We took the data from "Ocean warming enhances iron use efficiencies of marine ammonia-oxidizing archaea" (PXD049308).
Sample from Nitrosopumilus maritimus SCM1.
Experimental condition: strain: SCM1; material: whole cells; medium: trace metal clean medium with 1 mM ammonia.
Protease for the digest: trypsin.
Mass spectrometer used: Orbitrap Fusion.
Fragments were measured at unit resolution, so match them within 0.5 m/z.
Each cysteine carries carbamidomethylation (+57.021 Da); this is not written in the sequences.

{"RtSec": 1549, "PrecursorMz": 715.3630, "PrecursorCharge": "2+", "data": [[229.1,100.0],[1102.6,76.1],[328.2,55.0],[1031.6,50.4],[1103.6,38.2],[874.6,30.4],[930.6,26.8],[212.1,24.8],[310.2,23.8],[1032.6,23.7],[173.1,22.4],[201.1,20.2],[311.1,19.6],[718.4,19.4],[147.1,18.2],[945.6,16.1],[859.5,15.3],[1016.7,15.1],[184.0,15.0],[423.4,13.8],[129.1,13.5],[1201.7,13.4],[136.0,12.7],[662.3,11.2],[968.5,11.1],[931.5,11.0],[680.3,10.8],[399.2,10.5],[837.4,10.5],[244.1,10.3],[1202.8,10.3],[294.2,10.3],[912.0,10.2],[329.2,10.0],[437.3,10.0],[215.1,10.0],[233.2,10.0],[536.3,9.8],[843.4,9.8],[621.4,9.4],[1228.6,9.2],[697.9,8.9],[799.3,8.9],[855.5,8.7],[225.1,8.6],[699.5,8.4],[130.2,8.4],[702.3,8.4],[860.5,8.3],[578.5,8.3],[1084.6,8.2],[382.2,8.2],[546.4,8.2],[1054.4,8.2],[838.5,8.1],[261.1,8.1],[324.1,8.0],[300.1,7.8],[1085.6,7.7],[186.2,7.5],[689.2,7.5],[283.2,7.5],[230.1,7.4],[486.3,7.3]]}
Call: NNVATACYLIYK
Reliability: 99%
Alternative assignments: -
Mods: only the fixed ones | Formula: C64H100N16O19S | Precursor mass error: +3.0 ppm | Explained intensity: 59% | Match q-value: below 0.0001 | Species: Nitrosopumilus maritimus
Peak annotations:
129.1,y1-H2O
136.0,immonium Y
147.1,y1
201.1,a2
212.1,b2-NH3
229.1,b2
300.1,a3
310.2,y2 or b3-H2O
328.2,b3
382.2,b4-NH3
399.2,b4
423.4,y3
536.3,y4
699.5,y5
859.5,y6
860.5,y6 isotope
930.6,y7
931.5,y7 isotope
1031.6,y8
1032.6,y8 isotope
1084.6,y9-H2O
1102.6,y9
1103.6,y9 isotope
1201.7,y10
1202.8,y10 isotope